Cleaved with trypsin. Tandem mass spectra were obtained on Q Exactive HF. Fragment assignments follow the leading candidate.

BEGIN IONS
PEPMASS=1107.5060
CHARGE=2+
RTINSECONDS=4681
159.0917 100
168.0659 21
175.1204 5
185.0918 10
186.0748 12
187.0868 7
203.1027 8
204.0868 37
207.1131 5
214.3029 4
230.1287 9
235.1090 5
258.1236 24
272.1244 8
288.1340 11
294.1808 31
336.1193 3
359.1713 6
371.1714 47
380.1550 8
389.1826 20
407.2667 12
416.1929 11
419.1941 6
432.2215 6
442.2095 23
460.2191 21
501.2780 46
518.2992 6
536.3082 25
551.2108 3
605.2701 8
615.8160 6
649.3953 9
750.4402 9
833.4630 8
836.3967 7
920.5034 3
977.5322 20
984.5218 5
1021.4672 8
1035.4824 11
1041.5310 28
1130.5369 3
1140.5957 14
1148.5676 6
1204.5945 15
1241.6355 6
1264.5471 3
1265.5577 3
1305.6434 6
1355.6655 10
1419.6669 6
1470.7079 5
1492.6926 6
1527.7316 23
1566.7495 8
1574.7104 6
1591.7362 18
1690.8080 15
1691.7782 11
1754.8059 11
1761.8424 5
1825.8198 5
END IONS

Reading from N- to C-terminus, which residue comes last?
The residue is lysine (K).

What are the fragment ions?
294.18 [y2 +FK] | 407.27 [y3 +I] | 536.31 [y4 +E] | 649.40 [y5 +I] | 750.44 [y6 +T] | 1041.53 [y9 +GSM[+15.9949]] | 1204.59 [y10 +Y] | 1305.64 [y11 +T] | 1591.74 [y14 +GDN] | 1754.81 [y15 +Y] | 1825.82 [y16 +A] | 203.10 [b2 +TT] | 389.18 [b3 +W] | 460.22 [b4 +A] | 518.30 [y4-H2O] | 977.53 [y9-CH4SO] | 1140.60 [y10-CH4SO] | 1241.64 [y11-CH4SO] | 1470.71 [y13-CH4SO] | 1527.73 [y14-CH4SO] | 1574.71 [y14-NH3] | 1690.81 [y15-CH4SO] | 1761.84 [y16-CH4SO] | 185.09 [b2-H2O] | 371.17 [b3-H2O] | 442.21 [b4-H2O] | 605.27 [b5-H2O] | 432.22 [a4] | 207.11 [internal AY-CO] | 230.13 [internal WA-CO] | 235.11 [internal AY] | 258.12 [internal WA] | 288.13 [internal TW] | 336.12 [internal YGD] | 359.17 [internal TWA] | 159.09 [imm W]

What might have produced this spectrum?
TTWAYGDNTYGSM[+15.9949]TIEIFK (confidence 0.99)

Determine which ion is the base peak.
For m/z 159.0917, the assignment is imm W: the immonium ion of tryptophan.

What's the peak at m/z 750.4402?
Ion: y6. m/z: 750.4402. Corresponds to the last 6 residues (TIEIFK), charge 1+.

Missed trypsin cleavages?
Missed cleavages: none.